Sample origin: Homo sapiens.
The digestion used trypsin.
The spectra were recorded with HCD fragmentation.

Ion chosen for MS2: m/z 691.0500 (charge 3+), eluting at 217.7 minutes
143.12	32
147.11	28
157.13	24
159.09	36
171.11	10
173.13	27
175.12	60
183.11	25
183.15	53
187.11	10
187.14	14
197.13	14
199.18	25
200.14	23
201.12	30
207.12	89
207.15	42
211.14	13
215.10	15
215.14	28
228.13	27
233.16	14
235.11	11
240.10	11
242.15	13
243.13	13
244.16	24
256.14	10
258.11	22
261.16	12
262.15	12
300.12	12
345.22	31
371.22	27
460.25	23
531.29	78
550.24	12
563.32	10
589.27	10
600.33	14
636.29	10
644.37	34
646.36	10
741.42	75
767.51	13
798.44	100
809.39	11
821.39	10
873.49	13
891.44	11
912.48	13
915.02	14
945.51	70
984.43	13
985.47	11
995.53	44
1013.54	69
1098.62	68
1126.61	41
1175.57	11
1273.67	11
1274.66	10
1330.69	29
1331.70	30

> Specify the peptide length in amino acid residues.
19 amino acid residues.

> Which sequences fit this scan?
[+42.0106]-EAGFLRPVTIFGPIADVAR, 99%

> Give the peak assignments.
mz,ion
175.12,y1
345.22,y3
460.25,y4
531.29,y5
644.37,y6
741.42,y7
371.22,y7^2
798.44,y8
945.51,y9
915.02,y17^2
300.12,b3
912.48,b8
1013.54,b9
1126.61,b10
1273.67,b11
995.53,b9-18
215.10,a2
1098.62,a10
143.12,internal VA-28
171.11,internal VA
173.13,internal VT-28
183.11,internal VT-18
183.15,internal PI-28
187.14,internal TI-28
197.13,internal PV
201.12,internal VT
211.14,internal PI
215.14,internal TI
233.16,internal FL-28
261.16,internal FL

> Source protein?
Tight junction protein 1 (TJP1, Q07157), residues 640 to 658.